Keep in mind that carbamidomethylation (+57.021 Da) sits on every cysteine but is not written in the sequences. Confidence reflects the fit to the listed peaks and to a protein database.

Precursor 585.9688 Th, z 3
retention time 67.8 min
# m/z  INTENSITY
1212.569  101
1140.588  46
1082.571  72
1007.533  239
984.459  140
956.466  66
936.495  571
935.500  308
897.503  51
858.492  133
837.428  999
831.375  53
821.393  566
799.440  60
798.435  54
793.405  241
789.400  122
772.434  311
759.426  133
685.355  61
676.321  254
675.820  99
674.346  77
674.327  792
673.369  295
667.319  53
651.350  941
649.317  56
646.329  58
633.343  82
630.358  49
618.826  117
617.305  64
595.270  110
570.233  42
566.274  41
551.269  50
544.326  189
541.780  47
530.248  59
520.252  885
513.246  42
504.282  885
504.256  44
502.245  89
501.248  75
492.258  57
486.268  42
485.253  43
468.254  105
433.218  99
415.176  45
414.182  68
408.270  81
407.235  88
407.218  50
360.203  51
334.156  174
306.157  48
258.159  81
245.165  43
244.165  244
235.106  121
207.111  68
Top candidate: RTFDPGFYVEHFIK [confident, 99%]
Formula: C85H118N20O21
Share of listed intensity explained: 40%
Measured neutral mass: 1754.885 Da
Fragment ions:
258.159,b2
468.254,y7^2+
492.258,a4
502.245,b4-H2O
513.246,int VEHF
520.252,b4
544.326,y4
617.305,b5
618.826,y10^2+
646.329,a6
673.369,y5
674.327,b6
772.434,y6
793.405,a7
821.393,b7
935.500,y7
956.466,a8
984.459,b8
1082.571,y8
1212.569,b10
Probable co-eluting peptide: YAVWFPYPK (2+), giving b2 235.106, y2 244.165, y4 504.282, y5 651.350, y6 837.428, y7 936.495, y8 1007.533

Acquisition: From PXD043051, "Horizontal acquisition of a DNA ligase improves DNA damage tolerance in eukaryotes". The sample under study is from Adineta vaga. Conditions of this sample: material: whole animal soluble protein extract. Proteins were subjected to digestion with trypsin. The mass spectrometer used for acquisition was timsTOF Pro.